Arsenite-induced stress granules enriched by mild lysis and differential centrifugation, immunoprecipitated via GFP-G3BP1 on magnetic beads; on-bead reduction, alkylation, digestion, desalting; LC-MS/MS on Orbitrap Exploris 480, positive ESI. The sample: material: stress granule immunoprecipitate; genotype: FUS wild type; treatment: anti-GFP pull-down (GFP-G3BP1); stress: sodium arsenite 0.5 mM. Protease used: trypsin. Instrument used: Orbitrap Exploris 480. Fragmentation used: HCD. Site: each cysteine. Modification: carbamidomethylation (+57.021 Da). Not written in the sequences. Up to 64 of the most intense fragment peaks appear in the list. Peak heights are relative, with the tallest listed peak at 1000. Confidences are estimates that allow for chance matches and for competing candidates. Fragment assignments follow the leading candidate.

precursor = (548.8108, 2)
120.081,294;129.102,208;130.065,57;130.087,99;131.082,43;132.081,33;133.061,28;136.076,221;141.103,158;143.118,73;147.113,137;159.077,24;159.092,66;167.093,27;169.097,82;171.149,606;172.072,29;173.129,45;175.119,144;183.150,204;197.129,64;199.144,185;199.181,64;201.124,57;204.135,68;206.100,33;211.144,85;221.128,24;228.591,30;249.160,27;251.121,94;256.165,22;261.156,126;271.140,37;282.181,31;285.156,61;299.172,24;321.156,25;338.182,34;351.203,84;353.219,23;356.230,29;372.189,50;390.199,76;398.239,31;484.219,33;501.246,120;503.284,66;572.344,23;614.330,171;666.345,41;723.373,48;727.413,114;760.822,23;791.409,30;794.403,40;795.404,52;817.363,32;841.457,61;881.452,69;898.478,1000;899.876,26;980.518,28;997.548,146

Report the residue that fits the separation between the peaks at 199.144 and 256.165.
The two peaks differ by 57.021; this matches glycine (G), residue mass 57.021.

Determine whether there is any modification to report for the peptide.
None.

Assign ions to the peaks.
175.119 (y1) | 338.182 (y2) | 501.246 (y3) | 614.330 (y4) | 727.413 (y5) | 841.457 (y6) | 898.478 (y7) | 997.548 (y8) | 199.144 (b2) | 256.165 (b3) | 321.156 (y2-NH3) | 484.219 (y3-NH3) | 881.452 (y7-NH3) | 980.518 (y8-NH3) | 171.149 (a2) | 172.072 (int(GN)) | 271.140 (int(VGN)) | 285.156 (int(GNL)) | 398.239 (int(GNLL)) | 136.076 (immonium Y)

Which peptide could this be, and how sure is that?
1. VVGNLLYYR | near certain

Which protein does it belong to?
Ras GTPase-activating-like protein IQGAP3 (IQGAP3, Q86VI3), residues 1170 to 1178.

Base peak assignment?
At m/z 898.478 the ion is y7, which denotes the last 7 residues (GNLLYYR), charge 1+.

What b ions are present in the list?
b2 and b3.

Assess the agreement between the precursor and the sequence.
Calculated m/z: 548.8111; error: -0.6 ppm.